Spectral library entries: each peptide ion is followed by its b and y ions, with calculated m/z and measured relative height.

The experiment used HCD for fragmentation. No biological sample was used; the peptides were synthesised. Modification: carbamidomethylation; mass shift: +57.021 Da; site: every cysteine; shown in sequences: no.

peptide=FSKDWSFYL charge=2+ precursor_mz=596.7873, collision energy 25
132.102 = 26.0 (y_1); 235.108 = 9.0 (b_2); 295.165 = 77.0 (y_2); 363.203 = 2.0 (b_3); 442.234 = 3.0 (y_3)
449.708 = 11.0 (b_7++); 478.230 = 4.0 (b_4); 529.266 = 2.0 (y_4); 531.240 = 15.0 (b_8++); 664.309 = 18.0 (b_5)
715.345 = 1.0 (y_5); 751.341 = 17.0 (b_6); 898.409 = 100.0 (b_7); 958.467 = 11.0 (y_7); 1045.499 = 10.0 (y_8)
1061.473 = 33.0 (b_8)

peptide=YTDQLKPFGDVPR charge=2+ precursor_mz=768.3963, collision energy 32
175.119 = 19.0 (y_1); 265.118 = 13.0 (b_2); 272.172 = 12.0 (y_2); 371.240 = 28.0 (y_3); 380.145 = 7.0 (b_3)
394.208 = 1.0 (y_7++); 508.204 = 18.0 (b_4); 543.289 = 5.0 (y_5); 578.827 = 1.0 (y_10++); 621.288 = 10.0 (b_5)
636.341 = 4.0 (y_11++); 686.865 = 3.0 (y_12++); 690.357 = 5.0 (y_6); 749.383 = 2.0 (b_6); 787.410 = 100.0 (y_7)
846.436 = 2.0 (b_7); 915.505 = 26.0 (y_8); 1028.589 = 11.0 (y_9); 1156.647 = 2.0 (y_10); 1165.552 = 3.0 (b_10)
1271.674 = 3.0 (y_11)

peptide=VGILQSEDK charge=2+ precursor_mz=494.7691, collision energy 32
147.113 = 9.0 (y_1); 157.097 = 22.0 (b_2); 262.140 = 26.0 (y_2); 270.181 = 32.0 (b_3); 360.182 = 5.0 (y_6++)
383.265 = 3.0 (b_4); 391.182 = 8.0 (y_3); 416.724 = 3.0 (y_7++); 478.214 = 58.0 (y_4); 606.273 = 46.0 (y_5)
719.357 = 100.0 (y_6); 832.441 = 20.0 (y_7); 889.463 = 77.0 (y_8)

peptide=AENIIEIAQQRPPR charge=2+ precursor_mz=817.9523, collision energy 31
315.130 = 66.7 (b_3); 369.224 = 100.0 (y_3); 428.214 = 66.7 (b_4); 483.286 = 66.7 (y_8++); 717.912 = 100.0 (y_12++)
1266.680 = 66.7 (b_11)

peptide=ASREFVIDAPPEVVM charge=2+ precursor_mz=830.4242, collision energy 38
150.058 = 10.0 (y_1); 249.127 = 12.0 (y_2); 315.178 = 3.0 (b_3); 444.220 = 3.0 (b_4); 459.738 = 7.0 (b_8++)
495.256 = 3.0 (b_9++); 543.783 = 3.0 (b_10++); 591.289 = 6.0 (b_5); 592.309 = 3.0 (b_11++); 671.343 = 19.0 (y_6)
690.357 = 15.0 (b_6); 803.441 = 9.0 (b_7); 918.468 = 100.0 (b_8); 989.505 = 66.0 (b_9); 1086.558 = 3.0 (b_10)
1312.653 = 23.0 (b_12); 1411.722 = 3.0 (b_13)

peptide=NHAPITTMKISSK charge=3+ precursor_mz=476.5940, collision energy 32
147.113 = 59.0 (y_1); 234.145 = 16.0 (y_2); 252.109 = 100.0 (b_2); 281.682 = 8.0 (y_5++); 317.669 = 7.0 (b_6++)
321.177 = 36.0 (y_3); 323.146 = 94.0 (b_3); 347.202 = 9.0 (y_6++); 397.726 = 12.0 (y_7++); 420.199 = 23.0 (b_4)
434.261 = 51.0 (y_4); 448.250 = 18.0 (y_8++); 504.792 = 4.0 (y_9++); 533.283 = 41.0 (b_5); 553.318 = 45.0 (y_10++)
562.356 = 50.0 (y_5); 588.836 = 26.0 (y_11++); 634.331 = 10.0 (b_6); 657.366 = 3.0 (y_12++); 693.396 = 50.0 (y_6)
735.378 = 7.0 (b_7); 794.444 = 44.0 (y_7); 866.419 = 4.0 (b_8); 895.492 = 56.0 (y_8); 1008.576 = 13.0 (y_9)
1105.629 = 4.0 (y_10)

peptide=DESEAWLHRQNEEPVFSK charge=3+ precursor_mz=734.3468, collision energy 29
147.113 = 52.2 (y_1); 234.145 = 69.6 (y_2); 245.077 = 95.7 (b_2); 332.109 = 26.1 (b_3); 381.213 = 65.2 (y_3)
461.151 = 13.0 (b_4); 532.189 = 21.7 (b_5); 562.760 = 4.3 (b_9++); 577.334 = 47.8 (y_5); 617.315 = 47.8 (y_10++)
626.789 = 8.7 (b_10++); 683.810 = 4.3 (b_11++); 685.844 = 87.0 (y_11++); 706.377 = 13.0 (y_6); 718.268 = 13.0 (b_6)
742.386 = 91.3 (y_12++); 748.332 = 13.0 (b_12++); 812.853 = 56.5 (b_13++); 831.352 = 8.7 (b_7); 835.420 = 82.6 (y_7)
861.379 = 26.1 (b_14++); 870.944 = 87.0 (y_14++); 910.914 = 39.1 (b_15++); 935.466 = 39.1 (y_15++); 949.463 = 8.7 (y_8)
968.411 = 8.7 (b_8); 978.982 = 100.0 (y_16++); 984.448 = 13.0 (b_16++); 1027.964 = 8.7 (b_17++)

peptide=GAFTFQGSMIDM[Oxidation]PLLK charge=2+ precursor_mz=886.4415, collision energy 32
129.066 = 6.0 (b_2); 147.113 = 19.0 (y_1); 260.197 = 24.0 (y_2); 276.134 = 73.0 (b_3); 373.281 = 4.0 (y_3)
377.182 = 68.0 (b_4); 470.334 = 100.0 (y_4); 524.250 = 14.0 (b_5); 617.369 = 42.0 (y_5); 624.820 = 2.0 (y_11++)
652.309 = 4.0 (b_6); 698.354 = 4.0 (y_12++); 709.330 = 4.0 (b_7); 732.396 = 36.0 (y_6); 796.362 = 2.0 (b_8)
845.480 = 28.0 (y_7); 927.403 = 2.0 (b_9); 976.521 = 21.0 (y_8); 1063.553 = 21.0 (y_9); 1120.574 = 74.0 (y_10)
1155.514 = 1.0 (b_11); 1248.633 = 20.0 (y_11); 1395.701 = 14.0 (y_12); 1496.749 = 4.0 (y_13)

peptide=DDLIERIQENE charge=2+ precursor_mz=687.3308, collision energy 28
148.060 = 25.0 (y_1); 231.061 = 37.0 (b_2); 262.103 = 40.0 (y_2); 344.145 = 100.0 (b_3); 391.146 = 12.0 (y_3)
457.229 = 13.0 (b_4); 492.261 = 2.0 (b_8++); 515.762 = 1.0 (y_8++); 519.205 = 8.0 (y_4); 556.783 = 5.0 (b_9++)
586.272 = 3.0 (b_5); 613.804 = 1.0 (b_10++); 632.289 = 2.0 (y_5); 742.373 = 23.0 (b_6); 788.390 = 16.0 (y_6)
855.457 = 27.0 (b_7); 917.432 = 61.0 (y_7); 983.516 = 47.0 (b_8); 1030.516 = 34.0 (y_8); 1112.558 = 32.0 (b_9)
1143.600 = 4.0 (y_9); 1226.601 = 6.0 (b_10)